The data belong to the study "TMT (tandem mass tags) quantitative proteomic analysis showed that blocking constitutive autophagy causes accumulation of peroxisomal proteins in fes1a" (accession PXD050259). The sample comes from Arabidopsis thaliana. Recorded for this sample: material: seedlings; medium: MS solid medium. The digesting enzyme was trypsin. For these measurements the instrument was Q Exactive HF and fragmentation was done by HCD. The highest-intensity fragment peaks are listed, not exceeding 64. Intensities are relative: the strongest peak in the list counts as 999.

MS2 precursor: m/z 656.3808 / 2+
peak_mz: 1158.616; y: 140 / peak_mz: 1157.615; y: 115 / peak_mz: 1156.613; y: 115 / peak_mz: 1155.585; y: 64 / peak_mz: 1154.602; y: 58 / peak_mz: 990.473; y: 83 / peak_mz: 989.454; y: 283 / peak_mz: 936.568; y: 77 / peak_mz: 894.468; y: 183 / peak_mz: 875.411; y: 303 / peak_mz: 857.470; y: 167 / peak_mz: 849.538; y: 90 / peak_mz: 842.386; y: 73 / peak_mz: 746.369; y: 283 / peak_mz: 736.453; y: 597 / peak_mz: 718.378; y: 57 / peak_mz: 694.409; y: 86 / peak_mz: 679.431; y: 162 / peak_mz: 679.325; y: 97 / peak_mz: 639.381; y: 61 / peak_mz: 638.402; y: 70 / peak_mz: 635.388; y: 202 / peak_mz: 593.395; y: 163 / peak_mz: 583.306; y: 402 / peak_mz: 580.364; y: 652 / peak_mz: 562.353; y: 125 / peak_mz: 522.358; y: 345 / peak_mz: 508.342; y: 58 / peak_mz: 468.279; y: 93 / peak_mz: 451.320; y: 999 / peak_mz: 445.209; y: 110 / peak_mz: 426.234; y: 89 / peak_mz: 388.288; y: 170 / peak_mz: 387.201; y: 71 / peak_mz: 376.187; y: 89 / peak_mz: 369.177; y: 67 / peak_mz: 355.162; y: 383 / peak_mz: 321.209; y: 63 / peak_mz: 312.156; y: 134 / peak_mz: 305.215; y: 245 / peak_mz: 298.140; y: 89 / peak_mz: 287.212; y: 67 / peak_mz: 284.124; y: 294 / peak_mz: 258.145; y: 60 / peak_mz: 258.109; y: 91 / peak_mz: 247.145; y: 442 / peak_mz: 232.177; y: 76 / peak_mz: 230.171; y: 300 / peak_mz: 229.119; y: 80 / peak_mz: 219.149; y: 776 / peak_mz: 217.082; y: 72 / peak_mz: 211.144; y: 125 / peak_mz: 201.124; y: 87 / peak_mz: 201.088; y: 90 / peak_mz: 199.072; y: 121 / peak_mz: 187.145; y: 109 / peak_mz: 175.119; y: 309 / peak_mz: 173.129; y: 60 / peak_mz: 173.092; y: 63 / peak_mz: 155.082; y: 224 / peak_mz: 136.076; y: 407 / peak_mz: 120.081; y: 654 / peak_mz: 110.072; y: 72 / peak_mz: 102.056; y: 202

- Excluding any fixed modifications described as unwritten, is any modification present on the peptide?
  Yes, namely a TMTpro tag on K9.

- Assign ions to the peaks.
  m/z 451.32: y1
m/z 580.36: y2
m/z 679.43: y3
m/z 736.45: y4
m/z 849.54: y5
m/z 936.57: y6
m/z 247.15: b2
m/z 376.19: b3
m/z 562.35: y2-H2O
m/z 445.21: b4-H2O
m/z 219.15: a2
m/z 258.15: int SLG
m/z 102.06: Imm-E
m/z 120.08: Imm-F
m/z 305.22: intact tag

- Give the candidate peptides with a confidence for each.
    FVESLGVEK(tmtpro), probability 99%

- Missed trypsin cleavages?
  None.

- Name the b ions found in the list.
  b2 and b3.

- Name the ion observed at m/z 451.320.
  m/z 451.320 is identified as y1, representing the last residue (K), charge 1+.